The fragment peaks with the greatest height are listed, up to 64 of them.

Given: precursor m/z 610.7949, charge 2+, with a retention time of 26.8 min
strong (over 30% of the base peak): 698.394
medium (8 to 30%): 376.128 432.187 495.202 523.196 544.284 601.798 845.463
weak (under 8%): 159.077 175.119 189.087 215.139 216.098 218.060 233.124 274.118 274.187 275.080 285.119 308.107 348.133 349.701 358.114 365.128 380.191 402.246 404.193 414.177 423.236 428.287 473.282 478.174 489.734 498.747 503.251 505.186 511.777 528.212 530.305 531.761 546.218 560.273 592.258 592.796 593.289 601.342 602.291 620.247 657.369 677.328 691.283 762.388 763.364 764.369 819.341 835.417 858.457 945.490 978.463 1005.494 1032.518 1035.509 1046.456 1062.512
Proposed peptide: TGGC[+57.0215]FPAGAQVR
Confidence: 0.99
Formula: C51H81N17O16S
Mass error: -1.3 ppm
Share of listed intensity explained: 71%
Neutral mass: 1219.575 Da
Peak assignments:
159.077: b2
175.119: y1
216.098: b3
218.060: internal GC[+57.0215]
274.187: y2
275.080: internal GGC[+57.0215]
308.107: internal C[+57.0215]F
348.133: a4
349.701: y7^2
358.114: b4-H2O
365.128: internal GC[+57.0215]F
376.128: b4
402.246: y3
423.236: y8^2
473.282: y4
495.202: a5
503.251: y9^2
505.186: b5-H2O
523.196: b5
530.305: y5
531.761: y10^2
560.273: y11^2
592.258: a6
601.342: y6
620.247: b6
691.283: b7
698.394: y7
819.341: b9
845.463: y8
1005.494: y9
1062.512: y10

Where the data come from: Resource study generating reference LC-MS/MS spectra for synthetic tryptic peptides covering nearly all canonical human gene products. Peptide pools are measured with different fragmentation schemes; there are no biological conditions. Conditions of this sample: run type: standard. Peptide fragmentation: HCD. Material: synthetic peptides.